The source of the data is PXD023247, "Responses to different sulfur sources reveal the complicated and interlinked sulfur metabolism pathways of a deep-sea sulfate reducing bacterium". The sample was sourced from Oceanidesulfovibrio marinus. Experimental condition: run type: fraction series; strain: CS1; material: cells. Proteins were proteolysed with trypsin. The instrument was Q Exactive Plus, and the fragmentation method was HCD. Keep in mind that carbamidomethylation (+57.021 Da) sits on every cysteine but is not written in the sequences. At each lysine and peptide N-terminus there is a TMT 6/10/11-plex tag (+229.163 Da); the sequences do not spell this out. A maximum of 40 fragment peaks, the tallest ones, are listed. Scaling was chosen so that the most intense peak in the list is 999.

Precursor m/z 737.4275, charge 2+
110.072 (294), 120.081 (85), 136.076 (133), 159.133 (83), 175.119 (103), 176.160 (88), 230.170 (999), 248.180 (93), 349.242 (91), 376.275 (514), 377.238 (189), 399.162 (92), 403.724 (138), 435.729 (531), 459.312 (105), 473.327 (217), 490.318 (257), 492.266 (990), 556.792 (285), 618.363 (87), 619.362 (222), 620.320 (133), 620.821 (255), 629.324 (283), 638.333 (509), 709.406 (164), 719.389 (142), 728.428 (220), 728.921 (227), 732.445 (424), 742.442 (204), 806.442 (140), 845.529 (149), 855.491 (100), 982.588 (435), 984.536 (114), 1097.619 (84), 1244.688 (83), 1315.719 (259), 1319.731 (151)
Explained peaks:
y1 +K 376.275
y2 +N 490.318
y3 +E 619.362
y4 +L 732.445
y5 +I 845.529
y6 +H 982.588
y7 +D 1097.619
b1 +F 377.238
b2 +D 492.266
b3 +H 629.324
b5 +IL 855.491
b6 +E 984.536
a1 349.242
precursor-H2O 2+ 728.428
immonium H 110.072
immonium F 120.081
intact tag 230.170
Peptide matches: {"FDHILENK": "confident"}
Formula: C62[13C]8H110N14[15N]2O18; Mass error: +0.8 ppm; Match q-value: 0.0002; Source protein: Ribonuclease J (rnj, A0ABX6NHR6); Location: 55-62; Residues the ladder does not order: none